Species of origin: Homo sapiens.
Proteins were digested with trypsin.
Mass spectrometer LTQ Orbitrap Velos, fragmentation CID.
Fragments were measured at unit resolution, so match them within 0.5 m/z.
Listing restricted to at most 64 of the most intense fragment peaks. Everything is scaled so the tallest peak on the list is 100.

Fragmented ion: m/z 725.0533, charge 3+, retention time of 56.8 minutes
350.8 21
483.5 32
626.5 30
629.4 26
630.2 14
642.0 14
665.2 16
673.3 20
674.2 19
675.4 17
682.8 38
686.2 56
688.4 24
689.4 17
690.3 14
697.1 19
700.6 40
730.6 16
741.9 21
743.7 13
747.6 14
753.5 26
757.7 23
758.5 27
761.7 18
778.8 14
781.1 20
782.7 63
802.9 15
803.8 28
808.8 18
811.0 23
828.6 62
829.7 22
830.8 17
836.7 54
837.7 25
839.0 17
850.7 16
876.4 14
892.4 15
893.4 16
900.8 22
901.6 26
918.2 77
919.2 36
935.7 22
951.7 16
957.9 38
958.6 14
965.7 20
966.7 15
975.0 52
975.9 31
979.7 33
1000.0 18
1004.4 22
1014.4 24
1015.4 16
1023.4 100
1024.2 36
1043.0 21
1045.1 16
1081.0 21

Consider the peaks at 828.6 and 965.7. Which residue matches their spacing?
Here the gap is 137.1, a match for histidine (H) with its residue mass of 137.1.

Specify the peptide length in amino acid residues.
Residue count: 17.

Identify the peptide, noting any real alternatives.
KPLYWDLYEHAQQQLLK
Estimated probability: 99%

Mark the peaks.
y(16)++ at 1023.4, y(14)++ at 918.2, y(7) at 828.6, y(11)++ at 686.2, y(13)++ at 836.7, y(15)++ at 975.0, b(15)++ at 957.9, y(16)+++ at 682.8, y(8)++ at 483.5, y(5) or y(10)++ at 629.4, b(16)++ or y(16)-H2O++ at 1014.4, b(5) at 688.4, y(6) at 757.7, y(7) M+1 at 829.7, y(8) at 965.7, y(8) M+1 at 966.7, y(12)++ at 743.7

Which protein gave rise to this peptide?
Docking protein 1 (DOK1, Q99704), residues 334 to 350.